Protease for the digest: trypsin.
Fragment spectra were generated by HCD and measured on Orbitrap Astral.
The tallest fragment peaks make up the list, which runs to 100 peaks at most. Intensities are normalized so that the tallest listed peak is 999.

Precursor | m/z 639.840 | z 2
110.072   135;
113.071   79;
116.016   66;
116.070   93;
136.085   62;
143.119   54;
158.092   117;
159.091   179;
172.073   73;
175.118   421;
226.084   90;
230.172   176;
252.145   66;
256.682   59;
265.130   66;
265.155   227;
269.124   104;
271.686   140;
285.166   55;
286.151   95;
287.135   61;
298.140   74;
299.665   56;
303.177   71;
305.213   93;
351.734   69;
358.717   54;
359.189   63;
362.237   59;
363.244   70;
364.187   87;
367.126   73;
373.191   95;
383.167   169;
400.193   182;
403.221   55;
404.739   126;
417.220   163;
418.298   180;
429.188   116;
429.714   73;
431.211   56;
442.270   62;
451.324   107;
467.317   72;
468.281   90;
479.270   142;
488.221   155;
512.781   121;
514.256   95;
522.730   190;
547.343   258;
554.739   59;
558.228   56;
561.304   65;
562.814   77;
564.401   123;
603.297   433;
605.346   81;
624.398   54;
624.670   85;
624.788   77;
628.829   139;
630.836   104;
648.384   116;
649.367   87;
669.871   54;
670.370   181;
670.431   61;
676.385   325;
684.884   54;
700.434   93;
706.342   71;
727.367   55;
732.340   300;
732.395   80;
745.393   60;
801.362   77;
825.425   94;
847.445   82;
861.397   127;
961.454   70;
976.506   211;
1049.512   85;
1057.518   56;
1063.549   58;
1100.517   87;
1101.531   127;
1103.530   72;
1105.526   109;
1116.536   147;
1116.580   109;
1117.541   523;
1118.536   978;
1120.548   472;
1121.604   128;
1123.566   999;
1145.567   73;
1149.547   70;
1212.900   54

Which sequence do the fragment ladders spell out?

For the precursor at m/z 639.840 in charge state 2+, the neutral mass is 1277.665 Da.

The y-ion series, read from the C-terminus, with a start of 19.018 (water plus a proton):
y1 175.118: +156.100 = R
y2 303.177: +128.059 = Q
y3 417.220: +114.043 = N
y4 603.297: +186.077 = W
y5 732.340: +129.043 = E
y6 861.397: +129.057 = E
From: last y ion; to: whole peptide (MH+); difference: 417.28 = L/I with the terminal +304.21

b fragments, read from the N-terminus, starting with one proton (1.007):
b1 418.298: +417.291 = L/I with the terminal +304.21
b2 547.343: +129.045 = E
b3 676.385: +129.042 = E
b5 976.506: +300.121 = a gap that could be H + Y, or N + W
Mass difference, last b ion to MH+ minus H2O: 284.16 = a gap that could be Q + R

The match is the peptide [TMTpro]-LEEWNQR. Its calculated mass is 1277.669 Da. The ladders do not distinguish L from I.

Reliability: 99%
Explained peaks: {"y1-NH3": 158.09, "W immonium": 159.09, "y1": 175.12, "y2-H2O": 285.17, "y2-NH3": 286.15, "y2": 303.18, "tag ion": 305.21, "y3-NH3": 400.19, "y3": 417.22, "b1": 418.30, "internal WNQ": 429.19, "b2": 547.34, "internal EWNQ": 558.23, "y4": 603.30, "precursor-H2O^2": 630.84, "a3": 648.38, "b3": 676.39, "y5": 732.34, "y6": 861.40, "b5": 976.51}